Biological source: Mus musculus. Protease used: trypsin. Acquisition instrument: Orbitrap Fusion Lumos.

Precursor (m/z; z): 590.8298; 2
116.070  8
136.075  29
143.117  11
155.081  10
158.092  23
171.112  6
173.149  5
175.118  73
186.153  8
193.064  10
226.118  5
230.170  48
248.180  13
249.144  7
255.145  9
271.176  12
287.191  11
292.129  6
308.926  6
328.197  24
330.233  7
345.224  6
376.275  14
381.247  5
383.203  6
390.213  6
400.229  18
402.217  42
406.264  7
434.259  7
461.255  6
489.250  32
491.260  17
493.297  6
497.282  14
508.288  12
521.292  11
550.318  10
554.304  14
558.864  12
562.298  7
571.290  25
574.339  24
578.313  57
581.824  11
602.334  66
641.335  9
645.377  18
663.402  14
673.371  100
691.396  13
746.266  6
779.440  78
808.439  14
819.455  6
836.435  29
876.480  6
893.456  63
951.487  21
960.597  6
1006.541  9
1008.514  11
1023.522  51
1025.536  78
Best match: (tmt)-GDSLAYGLR
Match probability: 0.99
Modifications: a TMT 6/10/11-plex tag on the N-terminus
Molecular formula: C49[13C]4H86N13[15N]O16
Matched intensity: 60%
Protein match: Osteopontin (Spp1, P10923)
Location: 145-153
Observed mass: 1179.645 Da
Annotation: immonium Y (136.075) | internal-GL-CO (143.117) | y1-NH3 (158.092) | internal-GL (171.112) | y1 (175.118) | whole tag (230.170) | y2-NH3 (271.176) | b1 (287.191) | internal-AYG (292.129) | y3-NH3 (328.197) | y3 (345.224) | b2 (402.217) | a3 (461.255) | b3 (489.250) | y4-NH3 (491.260) | y4 (508.288) | y5-NH3 (562.298) | a4 (574.339) | p-H2O++ (581.824) | b4 (602.334) | a5 (645.377) | b5 (673.371) | y7 (779.440) | a6 (808.439) | b6 (836.435) | b7 (893.456) | b8 (1006.541)